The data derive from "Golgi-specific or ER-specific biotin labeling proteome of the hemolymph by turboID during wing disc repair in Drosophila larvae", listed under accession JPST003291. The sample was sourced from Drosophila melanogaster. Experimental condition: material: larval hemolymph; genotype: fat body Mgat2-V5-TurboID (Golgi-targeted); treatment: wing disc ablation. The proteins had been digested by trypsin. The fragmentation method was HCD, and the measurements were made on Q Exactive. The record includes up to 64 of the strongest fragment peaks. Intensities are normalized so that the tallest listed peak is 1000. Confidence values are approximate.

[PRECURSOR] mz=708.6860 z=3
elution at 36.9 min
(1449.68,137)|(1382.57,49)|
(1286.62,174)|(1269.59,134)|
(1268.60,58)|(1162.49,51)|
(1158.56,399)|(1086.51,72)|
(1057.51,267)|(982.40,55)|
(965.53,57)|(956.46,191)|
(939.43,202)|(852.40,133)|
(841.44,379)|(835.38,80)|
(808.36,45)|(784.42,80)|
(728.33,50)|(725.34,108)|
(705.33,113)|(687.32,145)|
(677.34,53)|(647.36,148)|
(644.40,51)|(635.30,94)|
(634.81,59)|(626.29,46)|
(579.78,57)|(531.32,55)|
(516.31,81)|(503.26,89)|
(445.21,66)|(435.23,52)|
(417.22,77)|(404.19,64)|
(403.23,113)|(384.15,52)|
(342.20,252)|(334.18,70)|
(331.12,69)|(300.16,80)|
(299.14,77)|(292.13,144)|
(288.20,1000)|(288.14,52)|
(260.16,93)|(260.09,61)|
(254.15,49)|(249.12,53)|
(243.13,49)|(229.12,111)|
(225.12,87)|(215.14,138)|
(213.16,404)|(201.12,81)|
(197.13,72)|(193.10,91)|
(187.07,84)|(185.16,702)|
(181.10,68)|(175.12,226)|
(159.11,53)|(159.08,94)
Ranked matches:
1. IVELGYYQTTDGHMIDLR (99%)
Elemental formula: C94H146N24O30S
Calculated monoisotopic mass: 2123.0357 Da
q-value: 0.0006
Protein's organism: Drosophila melanogaster
Specificity: one end was not made by the enzyme
Order not fixed by the main ion series: I1-V2, G5-Y6
Ion assignments: 175.12 y1; 185.16 a2; 201.12 int VE-CO; 213.16 b2; 215.14 int EL-CO; 225.12 int EL-H2O; 229.12 int VE; 243.13 int EL; 288.20 y2; 292.13 int YQ; 300.16 int ELG; 334.18 int LGY; 342.20 b3; 384.15 int GYY; 403.23 y3; 516.31 y4; 579.78 y10++; 634.81 y11-H2O++; 635.30 y11-NH3++; 647.36 y5; 725.34 y12++; 784.42 y6; 835.38 y14++; 841.44 y7; 939.43 y8-NH3; 956.46 y8; 1057.51 y9; 1158.56 y10; 1268.60 y11-H2O; 1269.59 y11-NH3; 1286.62 y11; 1449.68 y12